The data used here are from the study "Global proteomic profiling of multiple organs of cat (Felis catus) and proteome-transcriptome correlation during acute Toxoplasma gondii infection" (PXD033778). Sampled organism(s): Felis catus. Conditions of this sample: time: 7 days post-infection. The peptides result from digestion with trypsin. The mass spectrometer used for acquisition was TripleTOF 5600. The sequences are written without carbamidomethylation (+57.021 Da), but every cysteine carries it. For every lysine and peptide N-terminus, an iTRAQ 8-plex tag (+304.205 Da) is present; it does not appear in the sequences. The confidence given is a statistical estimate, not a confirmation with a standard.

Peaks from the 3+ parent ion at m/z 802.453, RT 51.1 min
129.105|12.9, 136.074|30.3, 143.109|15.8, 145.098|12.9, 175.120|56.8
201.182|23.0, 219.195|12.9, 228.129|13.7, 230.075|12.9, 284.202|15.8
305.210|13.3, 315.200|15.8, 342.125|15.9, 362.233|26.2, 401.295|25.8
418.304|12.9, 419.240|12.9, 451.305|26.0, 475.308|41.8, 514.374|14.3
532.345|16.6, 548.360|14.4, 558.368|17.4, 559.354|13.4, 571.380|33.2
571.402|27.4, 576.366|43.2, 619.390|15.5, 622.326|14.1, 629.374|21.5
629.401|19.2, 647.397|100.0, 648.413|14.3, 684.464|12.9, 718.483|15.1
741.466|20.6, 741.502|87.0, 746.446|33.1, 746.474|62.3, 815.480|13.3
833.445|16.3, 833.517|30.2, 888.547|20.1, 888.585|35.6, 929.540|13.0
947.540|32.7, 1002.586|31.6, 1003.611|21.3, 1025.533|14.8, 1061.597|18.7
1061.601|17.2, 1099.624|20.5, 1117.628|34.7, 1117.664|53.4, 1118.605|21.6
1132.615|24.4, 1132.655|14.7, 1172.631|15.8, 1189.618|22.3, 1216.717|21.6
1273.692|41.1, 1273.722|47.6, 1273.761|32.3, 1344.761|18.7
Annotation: 175.120 is y1+ +R; 401.295 is y3+ +LL; 514.374 is y4+ +L; 571.402 is y5+ +G; 684.464 is y6+ +L; 741.502 is y7+ +G; 1117.628 is y10+ +DNF; 1216.717 is y11+ +V; 1273.722 is y12+ +G; 1344.761 is y13+ +A; 362.233 is b1+ +G; 576.366 is b3+ +LT; 647.397 is b4+ +A; 746.474 is b5+ +V; 833.517 is b6+ +S; 947.540 is b7+ +N; 1061.597 is b8+ +N; 1132.615 is b9+ +A; 1099.624 is y10-H2O+; 629.401 is b4-H2O+; 815.480 is b6-H2O+; 929.540 is b7-H2O+; 1172.631 is b10-NH3+; 548.360 is a3+
First choice: GLTAVSNNAGVDNFGLGLLLR
Confidence in the match: very high, 99%
Also possible: none found
Molecular formula: C99[13C]7H177N30[15N]O32
Intensity explained: 48%
Protein: Succinyl-CoA:3-ketoacid-coenzyme A transferase (OXCT1, A0ABI7Z1F6)